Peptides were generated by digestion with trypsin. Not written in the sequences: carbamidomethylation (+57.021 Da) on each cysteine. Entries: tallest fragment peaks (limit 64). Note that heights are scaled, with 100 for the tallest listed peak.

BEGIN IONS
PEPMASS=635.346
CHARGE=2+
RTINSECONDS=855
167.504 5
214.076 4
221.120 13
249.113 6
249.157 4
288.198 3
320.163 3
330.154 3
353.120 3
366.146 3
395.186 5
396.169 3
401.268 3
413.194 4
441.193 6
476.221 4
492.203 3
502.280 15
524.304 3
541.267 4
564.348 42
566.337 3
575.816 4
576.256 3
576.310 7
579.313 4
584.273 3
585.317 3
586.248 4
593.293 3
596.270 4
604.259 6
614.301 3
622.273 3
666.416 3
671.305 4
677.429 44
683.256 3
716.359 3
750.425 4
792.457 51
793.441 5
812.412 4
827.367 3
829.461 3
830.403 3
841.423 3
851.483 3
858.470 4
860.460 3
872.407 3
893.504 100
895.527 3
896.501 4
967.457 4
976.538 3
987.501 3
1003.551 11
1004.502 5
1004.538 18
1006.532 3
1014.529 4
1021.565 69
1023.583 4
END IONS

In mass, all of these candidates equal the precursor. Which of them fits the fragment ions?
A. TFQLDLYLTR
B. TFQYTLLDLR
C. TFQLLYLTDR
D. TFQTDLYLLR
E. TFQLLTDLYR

The answer is D, TFQTDLYLLR. Matched b and y ions: 2 for A, 3 for B, 2 for C, 6 for D and 2 for E.

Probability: 99%
Annotated peaks: {"y2": 288.198, "int. FQTD": 492.203, "y8-H2O++": 502.280, "y4": 564.348, "y9-H2O++": 575.816, "y9-NH3++": 576.310, "y5": 677.429, "y6": 792.457, "y7": 893.504, "y8-H2O": 1003.551, "y8-NH3": 1004.538, "y8": 1021.565}